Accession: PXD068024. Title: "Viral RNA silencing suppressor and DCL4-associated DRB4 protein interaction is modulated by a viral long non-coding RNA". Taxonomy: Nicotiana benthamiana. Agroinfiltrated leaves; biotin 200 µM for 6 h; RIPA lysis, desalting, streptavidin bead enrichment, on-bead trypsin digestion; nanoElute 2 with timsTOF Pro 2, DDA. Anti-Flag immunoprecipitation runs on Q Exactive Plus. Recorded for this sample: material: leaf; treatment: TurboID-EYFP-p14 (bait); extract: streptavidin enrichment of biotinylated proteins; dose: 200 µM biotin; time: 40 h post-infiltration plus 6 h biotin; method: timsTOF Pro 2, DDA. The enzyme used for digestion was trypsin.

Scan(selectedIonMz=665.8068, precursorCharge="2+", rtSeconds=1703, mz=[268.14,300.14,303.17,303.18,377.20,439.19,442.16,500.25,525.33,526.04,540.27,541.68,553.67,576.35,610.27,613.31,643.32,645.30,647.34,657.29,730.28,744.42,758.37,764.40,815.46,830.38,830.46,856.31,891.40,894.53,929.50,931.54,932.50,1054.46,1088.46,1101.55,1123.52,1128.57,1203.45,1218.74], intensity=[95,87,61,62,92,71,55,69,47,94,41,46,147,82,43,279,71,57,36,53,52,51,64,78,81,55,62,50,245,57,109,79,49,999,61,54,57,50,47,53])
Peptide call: LYYDYYFQR
Est. probability: 99%
Mods: none
Mass error: -3.0 ppm
Cleavages seen: 4 of 8
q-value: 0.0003
Observed mass: 1329.599 Da
Labelled peaks: {"y2": 303.18, "int YYD": 442.16, "y4": 613.31, "prec-NH3++": 657.29, "y6": 891.40, "y7": 1054.46}